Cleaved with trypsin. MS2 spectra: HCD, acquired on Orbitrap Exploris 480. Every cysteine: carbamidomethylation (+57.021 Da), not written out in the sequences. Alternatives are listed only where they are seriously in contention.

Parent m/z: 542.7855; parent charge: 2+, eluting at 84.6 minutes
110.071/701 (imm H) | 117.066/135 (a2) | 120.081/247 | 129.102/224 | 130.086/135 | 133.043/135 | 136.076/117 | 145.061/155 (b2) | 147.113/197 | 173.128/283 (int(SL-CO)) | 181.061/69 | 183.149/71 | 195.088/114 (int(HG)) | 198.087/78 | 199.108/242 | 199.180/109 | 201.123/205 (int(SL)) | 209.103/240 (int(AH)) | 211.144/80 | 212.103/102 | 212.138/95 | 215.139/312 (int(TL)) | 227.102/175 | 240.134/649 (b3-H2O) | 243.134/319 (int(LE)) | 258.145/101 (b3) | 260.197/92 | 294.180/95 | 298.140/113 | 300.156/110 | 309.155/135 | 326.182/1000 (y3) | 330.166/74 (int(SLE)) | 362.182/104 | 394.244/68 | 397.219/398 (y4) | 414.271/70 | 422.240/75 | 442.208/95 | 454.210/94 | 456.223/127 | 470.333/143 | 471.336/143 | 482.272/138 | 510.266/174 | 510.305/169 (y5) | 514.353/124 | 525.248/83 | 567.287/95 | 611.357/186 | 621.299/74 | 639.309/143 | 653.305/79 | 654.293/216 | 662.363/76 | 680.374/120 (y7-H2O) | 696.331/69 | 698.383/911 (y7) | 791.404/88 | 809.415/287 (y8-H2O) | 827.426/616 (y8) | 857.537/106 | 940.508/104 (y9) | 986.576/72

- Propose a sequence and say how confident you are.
  1. GSLESTLAHGL, 99%

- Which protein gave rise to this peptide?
  Peripherin-2 (PRPH2, P17810), residues 124 to 134.

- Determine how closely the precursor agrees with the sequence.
  The calculated m/z equals 542.7853; accordingly, the error equals +0.4 ppm.

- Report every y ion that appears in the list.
  y3, y4, y5, y7, y8 and y9.